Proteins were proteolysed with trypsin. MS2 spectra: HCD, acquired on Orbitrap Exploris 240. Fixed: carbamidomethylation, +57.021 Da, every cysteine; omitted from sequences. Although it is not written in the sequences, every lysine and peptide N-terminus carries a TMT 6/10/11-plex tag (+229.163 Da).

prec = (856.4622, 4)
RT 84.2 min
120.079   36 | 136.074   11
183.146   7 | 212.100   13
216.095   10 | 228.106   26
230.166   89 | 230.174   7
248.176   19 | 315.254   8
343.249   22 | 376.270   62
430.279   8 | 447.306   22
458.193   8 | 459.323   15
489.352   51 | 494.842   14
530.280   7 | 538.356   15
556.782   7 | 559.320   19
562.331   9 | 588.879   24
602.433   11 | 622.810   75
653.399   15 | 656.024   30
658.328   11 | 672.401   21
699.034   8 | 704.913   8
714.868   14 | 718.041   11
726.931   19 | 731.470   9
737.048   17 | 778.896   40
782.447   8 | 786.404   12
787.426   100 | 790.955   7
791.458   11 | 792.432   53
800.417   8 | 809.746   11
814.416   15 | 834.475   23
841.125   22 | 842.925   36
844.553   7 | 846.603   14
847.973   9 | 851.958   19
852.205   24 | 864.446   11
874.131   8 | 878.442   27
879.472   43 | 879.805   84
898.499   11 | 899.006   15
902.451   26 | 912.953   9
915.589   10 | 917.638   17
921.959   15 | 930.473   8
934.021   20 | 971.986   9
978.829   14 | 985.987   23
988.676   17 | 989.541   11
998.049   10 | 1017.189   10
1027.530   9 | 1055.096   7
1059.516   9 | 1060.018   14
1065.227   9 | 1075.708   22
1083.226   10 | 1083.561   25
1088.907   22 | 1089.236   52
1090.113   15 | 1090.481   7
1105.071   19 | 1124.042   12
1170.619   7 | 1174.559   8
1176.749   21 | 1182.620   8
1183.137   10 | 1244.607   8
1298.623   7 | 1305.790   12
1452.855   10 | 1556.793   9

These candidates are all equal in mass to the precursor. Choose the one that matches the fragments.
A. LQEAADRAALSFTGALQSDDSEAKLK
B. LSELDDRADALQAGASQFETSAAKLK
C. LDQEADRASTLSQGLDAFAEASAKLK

Choose B, LSELDDRADALQAGASQFETSAAKLK. For the b and y ions, the match counts are 8 for A, 42 for B and 11 for C.

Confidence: firm
Fragment assignments:
120.079,F immonium
216.095,int SQ
230.166,tag ion
315.254,a1+
343.249,b1+
376.270,y1+
430.279,b2+
458.193,int DDRA
459.323,y4++
489.352,y2+
494.842,y5++
538.356,y6++
556.782,b8-NH3++
559.320,b3+
588.879,y7++
622.810,b9++
653.399,y8++
658.328,b10++
672.401,b4+
714.868,b11++
726.931,y9++
778.896,b12++
782.447,y10-NH3++
787.426,b5+
790.955,y10++
791.458,y10++ isotope
814.416,b13++
834.475,y11++
841.125,y20+++
842.925,b14++
846.603,y3+
851.958,precursor-H2O++++
852.205,precursor-NH3++++
878.442,b15++
879.472,y21+++
879.805,y21+++ isotope
898.499,y13++
899.006,y13++ isotope
902.451,b6+
912.953,b16-H2O++
917.638,y4+
921.959,b16++
934.021,y14++
978.829,b24+++
985.987,b17++
988.676,y5+
989.541,y15-NH3++
998.049,y15++
1027.530,y25+++
1059.516,b18++
1060.018,b18++ isotope
1075.708,y6+
1090.113,y17++
1124.042,b19++
1174.559,b20++
1176.749,y7+
1183.137,y19++
1244.607,b9+
1298.623,b10-NH3+
1305.790,y8+
1452.855,y9+
1556.793,b12+